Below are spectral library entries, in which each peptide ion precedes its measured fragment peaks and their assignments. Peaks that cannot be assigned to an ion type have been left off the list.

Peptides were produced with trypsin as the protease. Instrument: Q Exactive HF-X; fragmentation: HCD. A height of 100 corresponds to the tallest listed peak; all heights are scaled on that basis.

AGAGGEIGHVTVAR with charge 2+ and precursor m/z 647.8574
158.09 : 31% "y1-NH3"
175.12 : 100% "y1"
443.19 : 16% "b6"
446.28 : 28% "y4"
519.79 : 14% "y10^2+"
545.35 : 17% "y5"
548.31 : 28% "y11^2+"
583.82 : 24% "y12^2+"
612.34 : 21% "y13^2+"
682.41 : 24% "y6"
739.43 : 78% "y7"
852.52 : 37% "y8"
Confidence: confident, 99%

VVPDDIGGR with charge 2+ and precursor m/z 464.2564
171.15 : 66% "a2"
175.12 : 6% "y1"
185.10 : 8% "internal-PD-CO"
199.15 : 19% "b2"
213.09 : 12% "internal-PD"
289.17 : 18% "y3"
328.12 : 12% "internal-PDD"
365.19 : 100% "y7^2+"
402.25 : 29% "y4"
517.28 : 40% "y5"
632.31 : 43% "y6"
729.36 : 86% "y7"
Confidence: confident, 99%